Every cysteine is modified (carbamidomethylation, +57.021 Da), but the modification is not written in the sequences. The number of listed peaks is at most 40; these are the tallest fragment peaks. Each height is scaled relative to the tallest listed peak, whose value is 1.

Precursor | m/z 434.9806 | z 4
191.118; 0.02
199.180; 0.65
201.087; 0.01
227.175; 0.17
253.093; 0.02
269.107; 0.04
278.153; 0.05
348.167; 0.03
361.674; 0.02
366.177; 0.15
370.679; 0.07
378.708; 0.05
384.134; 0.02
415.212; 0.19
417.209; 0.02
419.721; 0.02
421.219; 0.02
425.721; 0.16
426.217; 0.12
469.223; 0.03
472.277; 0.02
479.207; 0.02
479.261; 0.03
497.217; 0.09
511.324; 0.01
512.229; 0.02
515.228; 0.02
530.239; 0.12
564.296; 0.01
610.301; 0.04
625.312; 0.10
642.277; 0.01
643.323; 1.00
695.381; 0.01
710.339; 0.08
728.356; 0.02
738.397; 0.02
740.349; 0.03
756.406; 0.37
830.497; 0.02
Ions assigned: y4 = 472.277, y11++ = 695.381, a2 = 191.118
Proposed peptide: FAEETFFKKHPVEK (confidence 60%)
Further peaks fit a co-eluting peptide: IILDHMK (2+), giving b2 = 227.175, y2 = 278.153, y3 = 415.212, y4 = 530.239, y5 = 643.323, y6 = 756.406

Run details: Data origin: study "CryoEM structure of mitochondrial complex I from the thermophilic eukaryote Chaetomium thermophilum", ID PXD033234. Organism of origin: Thermochaetoides thermophila. Conditions of this sample: material: purified mitochondrial complex I. Proteins were cut into peptides with trypsin. The instrument was Orbitrap Fusion Lumos, and the fragmentation method was HCD.